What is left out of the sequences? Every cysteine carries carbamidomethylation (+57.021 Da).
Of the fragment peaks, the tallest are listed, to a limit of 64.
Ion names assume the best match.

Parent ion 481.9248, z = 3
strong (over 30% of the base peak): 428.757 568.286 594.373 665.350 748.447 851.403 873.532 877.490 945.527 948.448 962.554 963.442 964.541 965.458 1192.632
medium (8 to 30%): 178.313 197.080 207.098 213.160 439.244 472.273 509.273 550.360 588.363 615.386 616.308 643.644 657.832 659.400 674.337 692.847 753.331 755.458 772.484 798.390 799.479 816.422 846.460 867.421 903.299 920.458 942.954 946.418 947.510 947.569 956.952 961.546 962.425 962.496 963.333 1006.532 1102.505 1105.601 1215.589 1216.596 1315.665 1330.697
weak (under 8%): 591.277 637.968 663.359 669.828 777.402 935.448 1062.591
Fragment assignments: c8 at 877.490; z5 at 568.286; c12++ at 665.350; c5 at 594.373; c11 at 1192.632; z8 at 851.403; c7 at 748.447; c9 at 1006.532; z10 at 1102.505; c10 at 1105.601; z12++ at 657.832; z4 at 439.244; b2 at 213.160; y11++ at 616.308; y8 at 867.421; z11+H at 1216.596; z12+H at 1315.665; z11 at 1215.589
Call: LVLHNGPEEVSHL - high
Chemical formula: C64H102N18O20
Theoretical neutral mass: 1442.7518 Da
Share of listed intensity explained: 35%
Protein match: Macrophage-capping protein (CAPG, P40121)
Protein positions: 49-61
Observed mass: 1442.753 Da

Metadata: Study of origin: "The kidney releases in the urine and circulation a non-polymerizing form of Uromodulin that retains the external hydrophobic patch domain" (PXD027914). Sample organism: Homo sapiens. Experimental condition: method: Orbitrap Fusion Lumos, chymotrypsin digest, EThcD. The digesting enzyme was chymotrypsin. The spectra were recorded with EThcD fragmentation.